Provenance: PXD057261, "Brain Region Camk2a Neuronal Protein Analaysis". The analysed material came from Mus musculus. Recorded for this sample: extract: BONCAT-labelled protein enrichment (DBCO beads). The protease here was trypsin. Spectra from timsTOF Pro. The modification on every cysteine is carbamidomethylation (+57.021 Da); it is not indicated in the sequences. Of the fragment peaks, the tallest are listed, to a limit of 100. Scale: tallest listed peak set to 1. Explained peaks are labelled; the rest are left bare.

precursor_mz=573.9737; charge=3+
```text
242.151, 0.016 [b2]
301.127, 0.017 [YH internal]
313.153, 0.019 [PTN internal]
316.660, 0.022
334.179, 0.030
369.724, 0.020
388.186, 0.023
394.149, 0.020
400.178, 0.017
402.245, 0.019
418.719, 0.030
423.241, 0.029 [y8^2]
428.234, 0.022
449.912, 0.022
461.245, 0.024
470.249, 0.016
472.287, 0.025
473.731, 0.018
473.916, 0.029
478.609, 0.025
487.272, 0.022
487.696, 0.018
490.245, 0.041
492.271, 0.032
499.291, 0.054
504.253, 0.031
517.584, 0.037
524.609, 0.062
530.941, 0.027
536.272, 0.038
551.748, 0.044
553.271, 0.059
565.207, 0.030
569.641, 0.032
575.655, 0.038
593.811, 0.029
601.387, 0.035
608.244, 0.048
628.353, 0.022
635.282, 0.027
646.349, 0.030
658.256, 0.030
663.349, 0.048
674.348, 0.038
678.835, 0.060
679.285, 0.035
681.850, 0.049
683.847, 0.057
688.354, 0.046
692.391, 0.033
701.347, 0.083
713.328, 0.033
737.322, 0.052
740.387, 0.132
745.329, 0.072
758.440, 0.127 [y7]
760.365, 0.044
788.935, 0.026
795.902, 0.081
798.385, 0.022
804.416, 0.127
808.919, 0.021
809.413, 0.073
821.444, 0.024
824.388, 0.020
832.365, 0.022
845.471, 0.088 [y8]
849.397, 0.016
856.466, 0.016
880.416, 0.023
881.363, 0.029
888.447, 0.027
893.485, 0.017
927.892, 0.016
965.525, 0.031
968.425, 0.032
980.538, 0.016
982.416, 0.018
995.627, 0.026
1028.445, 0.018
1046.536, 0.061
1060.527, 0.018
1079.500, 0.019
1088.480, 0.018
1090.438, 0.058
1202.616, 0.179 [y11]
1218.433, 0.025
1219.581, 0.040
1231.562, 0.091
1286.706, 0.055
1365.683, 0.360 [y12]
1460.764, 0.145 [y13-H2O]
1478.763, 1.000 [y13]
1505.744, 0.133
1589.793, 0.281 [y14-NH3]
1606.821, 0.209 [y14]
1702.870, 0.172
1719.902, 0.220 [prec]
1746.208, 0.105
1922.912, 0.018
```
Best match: LQLYGYHSPTNSVLK
Estimated confidence: very likely, 90%
Modified residues: none; Calculated monoisotopic mass: 1718.8992 Da; Intensity explained: 44%; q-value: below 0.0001; Source protein: Calcium uptake protein 3, mitochondrial (Micu3, Q9CTY5); Protein positions: 278-292; Precursor neutral mass: 1718.899 Da; Residues the ladder does not order: G5-H7, P9-K15